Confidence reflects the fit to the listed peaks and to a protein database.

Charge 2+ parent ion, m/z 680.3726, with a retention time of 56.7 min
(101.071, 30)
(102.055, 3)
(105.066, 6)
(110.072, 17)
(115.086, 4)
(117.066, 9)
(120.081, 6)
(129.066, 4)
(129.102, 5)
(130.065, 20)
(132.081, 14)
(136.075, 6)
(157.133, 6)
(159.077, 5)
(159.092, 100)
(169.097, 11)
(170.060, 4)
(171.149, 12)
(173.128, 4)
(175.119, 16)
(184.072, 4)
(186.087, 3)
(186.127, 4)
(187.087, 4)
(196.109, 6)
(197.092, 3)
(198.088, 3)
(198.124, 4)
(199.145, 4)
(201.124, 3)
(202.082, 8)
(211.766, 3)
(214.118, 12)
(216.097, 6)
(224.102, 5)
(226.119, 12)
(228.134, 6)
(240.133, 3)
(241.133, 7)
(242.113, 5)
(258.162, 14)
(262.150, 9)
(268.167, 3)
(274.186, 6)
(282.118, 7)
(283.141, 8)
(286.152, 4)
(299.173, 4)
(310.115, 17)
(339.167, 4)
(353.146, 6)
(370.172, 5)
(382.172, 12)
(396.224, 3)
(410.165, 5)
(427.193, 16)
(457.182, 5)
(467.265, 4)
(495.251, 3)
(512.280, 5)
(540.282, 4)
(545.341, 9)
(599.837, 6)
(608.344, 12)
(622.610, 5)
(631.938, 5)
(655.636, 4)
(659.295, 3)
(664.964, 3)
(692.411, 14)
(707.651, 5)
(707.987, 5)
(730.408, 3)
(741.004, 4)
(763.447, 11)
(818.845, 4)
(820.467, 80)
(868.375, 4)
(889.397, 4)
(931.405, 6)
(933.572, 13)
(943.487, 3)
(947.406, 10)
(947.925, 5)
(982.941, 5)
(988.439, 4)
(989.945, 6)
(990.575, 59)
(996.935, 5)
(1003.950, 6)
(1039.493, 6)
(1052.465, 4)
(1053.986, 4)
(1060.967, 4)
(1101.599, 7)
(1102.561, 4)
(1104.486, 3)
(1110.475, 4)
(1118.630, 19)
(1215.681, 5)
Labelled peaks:
175.12,y(1)
274.19,y(2)
545.34,y(5)
692.41,y(6)
763.45,y(7)
820.47,y(8)
990.58,y(10)
1118.63,y(11)
1215.68,y(12)
608.34,y(12)(2+)
242.11,b(2)
370.17,b(3)
427.19,b(4)
540.28,b(5)
1101.60,y(11)-17
599.84,y(12)-17(2+)
224.10,b(2)-18
353.15,b(3)-17
410.17,b(4)-17
117.07,a(1)
214.12,a(2)
512.28,a(5)
228.13,int(GLG)
283.14,int(PQG)
299.17,int(QGL)
396.22,int(PQGL)
101.07,imm. Q
120.08,imm. F
Possible identities:
1. [Carbamidomethyl]-SPQGLGAFTAVVR, 85%
Elemental formula: C60H98N18O18; Calculated mass: 1358.7306 Da; Bond coverage: 10 of 12; Precursor neutral mass: 1358.731 Da

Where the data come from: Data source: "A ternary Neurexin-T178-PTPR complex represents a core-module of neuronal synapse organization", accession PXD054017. Organisms in this study: Mus musculus and Rattus norvegicus. The peptides result from digestion with trypsin.